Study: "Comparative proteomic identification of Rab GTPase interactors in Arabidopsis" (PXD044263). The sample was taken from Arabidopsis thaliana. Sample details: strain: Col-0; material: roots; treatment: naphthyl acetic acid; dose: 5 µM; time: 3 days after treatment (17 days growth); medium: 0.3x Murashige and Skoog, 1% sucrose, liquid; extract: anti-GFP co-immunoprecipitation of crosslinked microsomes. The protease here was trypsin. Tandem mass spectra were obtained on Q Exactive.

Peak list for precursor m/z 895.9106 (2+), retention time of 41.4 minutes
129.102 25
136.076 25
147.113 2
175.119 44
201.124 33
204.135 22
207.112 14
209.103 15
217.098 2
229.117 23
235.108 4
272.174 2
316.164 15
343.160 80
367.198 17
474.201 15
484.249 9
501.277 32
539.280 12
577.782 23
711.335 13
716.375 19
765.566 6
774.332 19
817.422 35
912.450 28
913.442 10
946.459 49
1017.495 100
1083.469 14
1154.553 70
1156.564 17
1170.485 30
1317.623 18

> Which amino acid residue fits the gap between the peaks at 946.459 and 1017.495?
The observed gap, 71.036, agrees with the residue mass of alanine (A), 71.037.

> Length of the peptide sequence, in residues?
It contains 16 residues.

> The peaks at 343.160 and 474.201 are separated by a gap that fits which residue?
It works out to 131.041, which fits methionine (M) (residue mass 131.040).

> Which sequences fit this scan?
1. DLNMYHAETNTPASAR - secure

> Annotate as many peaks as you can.
136.08 → imm Y
175.12 → y1
201.12 → a2
209.10 → int. HA
229.12 → b2
316.16 → y3-NH3
343.16 → b3
474.20 → b4
484.25 → y5-NH3
501.28 → y5
577.78 → y11 2+
716.38 → y7
774.33 → b6
817.42 → y8
946.46 → y9
1017.50 → y10
1154.55 → y11
1317.62 → y12

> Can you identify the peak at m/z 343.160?
The m/z 343.160 peak is b3, meaning the first 3 residues (DLN), charge 1+.